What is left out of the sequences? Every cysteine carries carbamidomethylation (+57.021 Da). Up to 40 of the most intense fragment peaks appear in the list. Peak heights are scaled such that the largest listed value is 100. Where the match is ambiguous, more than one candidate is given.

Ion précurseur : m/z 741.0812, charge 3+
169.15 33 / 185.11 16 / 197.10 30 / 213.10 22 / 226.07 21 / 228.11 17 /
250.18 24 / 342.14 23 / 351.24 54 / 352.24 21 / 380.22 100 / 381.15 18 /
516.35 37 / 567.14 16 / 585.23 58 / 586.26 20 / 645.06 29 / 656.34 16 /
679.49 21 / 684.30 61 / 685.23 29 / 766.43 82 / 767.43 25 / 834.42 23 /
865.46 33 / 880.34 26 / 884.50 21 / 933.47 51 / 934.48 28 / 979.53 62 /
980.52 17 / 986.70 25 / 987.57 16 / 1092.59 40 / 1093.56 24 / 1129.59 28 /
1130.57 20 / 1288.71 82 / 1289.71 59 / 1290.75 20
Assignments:
ion	m/z
b2	250.18
y3	380.22
y3+i	381.15
y4	516.35
y11^2	645.06
y5	679.49
y6	766.43
y6+i	767.43
b8	834.42
y7	865.46
y16^2	880.34
b9	933.47
b9+i	934.48
y8	979.53
y8+i	980.52
y18^2	986.70
y9	1092.59
y9+i	1093.56
b11	1129.59
b11+i	1130.57
y11	1288.71
y11+i	1289.71
Suggested sequence: LK(+8.01)PDEGGEVPVLNVSYK(+8.01)PQK(+8.01) - 99%
Calculated monoisotopic mass: 2220.2216 Da; Explained intensity: 63%; Backbone bonds with an ion: 11 of 19; Protein match: ATP-binding cassette sub-family E member 1 (ABCE1, P61221); Location: 396-415; Protein's organism: Homo sapiens; Precursor neutral mass: 2220.222 Da; Order not fixed by the main ion series: L1-K2, P3-D4, E5-E8, P10-V11, P18-K20

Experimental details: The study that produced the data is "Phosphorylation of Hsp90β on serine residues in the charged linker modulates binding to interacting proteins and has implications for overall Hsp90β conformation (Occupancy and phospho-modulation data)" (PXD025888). The sample originates from Homo sapiens. The instrument used was Orbitrap Fusion. Low-resolution MS/MS; allow 0.5 m/z on fragment masses.